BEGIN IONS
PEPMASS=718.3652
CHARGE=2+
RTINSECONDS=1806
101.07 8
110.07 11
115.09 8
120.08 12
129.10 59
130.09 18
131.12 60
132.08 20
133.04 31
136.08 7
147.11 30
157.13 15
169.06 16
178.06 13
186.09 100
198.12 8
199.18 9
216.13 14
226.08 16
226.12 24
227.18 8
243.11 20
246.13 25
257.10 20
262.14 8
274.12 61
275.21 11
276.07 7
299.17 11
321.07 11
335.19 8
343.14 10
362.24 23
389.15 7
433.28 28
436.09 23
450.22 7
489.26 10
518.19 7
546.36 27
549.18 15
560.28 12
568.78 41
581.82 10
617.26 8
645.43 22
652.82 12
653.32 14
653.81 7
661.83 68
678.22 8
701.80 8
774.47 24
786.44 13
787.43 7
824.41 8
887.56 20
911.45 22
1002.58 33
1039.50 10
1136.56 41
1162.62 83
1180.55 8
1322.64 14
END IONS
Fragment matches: 147.11: y1 +K, 275.21: y2 +K, 362.24: y3 +S, 433.28: y4 +A, 546.36: y5 +L, 645.43: y6 +V, 774.47: y7 +E, 887.56: y8 +L, 1002.58: y9 +D, 1162.62: y10 +C[+57.0215], 1322.64: y11 +C[+57.0215], 661.83: y11++, 274.12: b2 +IC[+57.0215], 549.18: b4 +C[+57.0215]D, 129.10: y1-H2O, 130.09: y1-NH3, 652.82: y11-H2O++, 653.32: y11-NH3++, 246.13: a2, 198.12: internal SK-H2O, 216.13: internal SK, 276.07: internal C[+57.0215]D, 321.07: internal C[+57.0215]C[+57.0215], 389.15: internal C[+57.0215]DL, 436.09: internal C[+57.0215]C[+57.0215]D, 518.19: internal C[+57.0215]DLE, 133.04: imm. C(cam)
Ranking: {"IC[+57.0215]C[+57.0215]DLEVLASKK": "99%"}
Modifications: carbamidomethylation on C2 and carbamidomethylation on C3; Theoretical neutral mass: 1434.7211 Da; Explained intensity: 53%; Bond coverage: 11 of 11; Protein: Propionyl-CoA carboxylase beta chain, mitochondrial (Pccb, Q99MN9); Location: 517-528; Precursor neutral mass: 1434.716 Da; Order taken from the database: none

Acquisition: The sample under study is from Mus musculus. The sample: strain: B16F10; material: cells; genotype: stable expression of TurboID-MFN2; extract: streptavidin pull-down of biotinylated proteins. The digest was prepared with trypsin. Instrument: Q Exactive (fragmentation by HCD).